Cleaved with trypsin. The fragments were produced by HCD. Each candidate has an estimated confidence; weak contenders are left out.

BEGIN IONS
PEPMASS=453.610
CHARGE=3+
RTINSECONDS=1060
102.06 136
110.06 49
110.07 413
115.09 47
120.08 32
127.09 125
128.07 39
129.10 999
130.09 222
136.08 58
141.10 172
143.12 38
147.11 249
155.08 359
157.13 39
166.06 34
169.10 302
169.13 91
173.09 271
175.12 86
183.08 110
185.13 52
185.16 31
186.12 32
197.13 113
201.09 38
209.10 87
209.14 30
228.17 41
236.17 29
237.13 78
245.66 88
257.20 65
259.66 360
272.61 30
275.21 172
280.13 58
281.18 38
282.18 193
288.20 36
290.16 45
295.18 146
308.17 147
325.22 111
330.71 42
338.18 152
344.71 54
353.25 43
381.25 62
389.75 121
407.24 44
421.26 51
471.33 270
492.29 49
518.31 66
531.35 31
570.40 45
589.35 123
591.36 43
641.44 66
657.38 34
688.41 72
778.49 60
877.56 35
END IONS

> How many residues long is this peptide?
13 residues long.

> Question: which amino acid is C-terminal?
It is lysine (K).

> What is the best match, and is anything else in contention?
EAPAIVHAVPVKK (99%)

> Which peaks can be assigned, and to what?
* 102.06 = a1
* 110.07 = imm(H)
* 129.10 = y1-H2O
* 130.09 = y1-NH3
* 147.11 = y1
* 173.09 = a2
* 183.08 = b2-H2O
* 201.09 = b2
* 236.17 = y4++
* 257.20 = y2-H2O
* 275.21 = y2
* 280.13 = b3-H2O
* 282.18 = int. PAI
* 308.17 = int. VHA
* 325.22 = int. PVK
* 381.25 = int. PAIV
* 389.75 = y7++
* 407.24 = int. VHAV
* 421.26 = int. AIVH
* 471.33 = y4
* 518.31 = int. PAIVH
* 531.35 = y10++
* 570.40 = y5
* 589.35 = int. PAIVHA
* 641.44 = y6
* 778.49 = y7
* 877.56 = y8